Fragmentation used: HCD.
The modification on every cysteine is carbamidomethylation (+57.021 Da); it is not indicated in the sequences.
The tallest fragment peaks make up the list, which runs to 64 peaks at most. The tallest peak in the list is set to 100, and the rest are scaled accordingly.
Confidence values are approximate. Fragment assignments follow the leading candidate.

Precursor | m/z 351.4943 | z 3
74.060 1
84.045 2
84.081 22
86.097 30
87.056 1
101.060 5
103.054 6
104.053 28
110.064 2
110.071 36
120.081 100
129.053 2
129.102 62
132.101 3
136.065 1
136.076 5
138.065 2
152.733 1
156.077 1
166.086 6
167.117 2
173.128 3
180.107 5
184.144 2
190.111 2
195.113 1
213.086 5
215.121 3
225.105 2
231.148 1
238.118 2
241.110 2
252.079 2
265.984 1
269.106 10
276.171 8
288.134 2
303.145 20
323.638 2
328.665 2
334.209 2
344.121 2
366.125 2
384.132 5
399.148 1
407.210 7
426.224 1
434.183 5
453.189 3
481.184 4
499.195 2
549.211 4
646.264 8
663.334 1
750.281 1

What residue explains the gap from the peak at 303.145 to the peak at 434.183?
A difference of 131.038 is observed; it matches methionine (M), residue mass 131.040.

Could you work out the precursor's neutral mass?
Neutral mass = 3 × (m/z − 1.00728) = 1051.461 Da.

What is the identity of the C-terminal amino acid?
It is phenylalanine (F).

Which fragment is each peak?
84.081 [immonium K-17] | 104.053 [immonium M] | 110.071 [immonium H] | 120.081 [immonium F] | 166.086 [y(1)] | 213.086 [int(PD)] | 241.110 [int(MH-28)] | 269.106 [int(MH)] | 276.171 [b(2)] | 303.145 [y(2)] | 323.638 [y(5)^2] | 384.132 [int(DMH)] | 407.210 [b(3)] | 434.183 [y(3)] | 481.184 [int(PDMH)] | 549.211 [y(4)] | 646.264 [y(5)]

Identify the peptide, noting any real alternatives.
FKMPDMHF (secure)